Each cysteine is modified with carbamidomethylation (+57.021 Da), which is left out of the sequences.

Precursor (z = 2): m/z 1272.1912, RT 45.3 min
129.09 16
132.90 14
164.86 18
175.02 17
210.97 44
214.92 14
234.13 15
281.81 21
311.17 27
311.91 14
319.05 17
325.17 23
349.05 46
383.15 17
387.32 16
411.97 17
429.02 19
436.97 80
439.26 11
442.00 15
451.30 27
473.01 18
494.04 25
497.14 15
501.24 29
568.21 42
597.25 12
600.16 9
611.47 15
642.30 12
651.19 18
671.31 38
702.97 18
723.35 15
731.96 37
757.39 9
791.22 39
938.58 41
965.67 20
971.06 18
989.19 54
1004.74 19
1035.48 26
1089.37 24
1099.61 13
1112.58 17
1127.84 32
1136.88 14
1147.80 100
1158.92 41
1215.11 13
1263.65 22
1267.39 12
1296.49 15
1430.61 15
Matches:
  [Gln->pyro-Glu]-QVLLMYPIMSTGNTVLQAVNVLR [90%]
Elemental formula: C114H191N29O32S2
Mass error: +1.1 ppm
Backbone bonds with an ion: 9 of 22
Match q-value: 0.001
Taxon: Drosophila melanogaster
Measured neutral mass: 2542.368 Da
Fragment assignments:
129.09 16 ?
132.90 14 ?
164.86 18 ?
175.02 17 y1
210.97 44 b2
214.92 14 ?
234.13 15 ?
281.81 21 ?
311.17 27 ?
311.91 14 ?
319.05 17 ?
325.17 23 ?
349.05 46 ?
383.15 17 ?
387.32 16 y3
411.97 17 ?
429.02 19 ?
436.97 80 ?
439.26 11 ?
442.00 15 ?
451.30 27 ?
473.01 18 ?
494.04 25 ?
497.14 15 ?
501.24 29 y4
568.21 42 b5
597.25 12 ?
600.16 9 y5
611.47 15 ?
642.30 12 y12(2+)
651.19 18 ?
671.31 38 y6
702.97 18 ?
723.35 15 ?
731.96 37 ?
757.39 9 ?
791.22 39 ?
938.58 41 ?
965.67 20 ?
971.06 18 ?
989.19 54 ?
1004.74 19 ?
1035.48 26 ?
1089.37 24 ?
1099.61 13 ?
1112.58 17 y10
1127.84 32 ?
1136.88 14 ?
1147.80 100 ?
1158.92 41 ?
1215.11 13 ?
1263.65 22 ?
1267.39 12 ?
1296.49 15 ?
1430.61 15 ?

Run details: Species listed for the study: Drosophila melanogaster and Homo sapiens. The proteins underwent trypsin digestion. The spectra were recorded on Orbitrap Fusion. The fragment scans are low resolution (about ±0.5 m/z).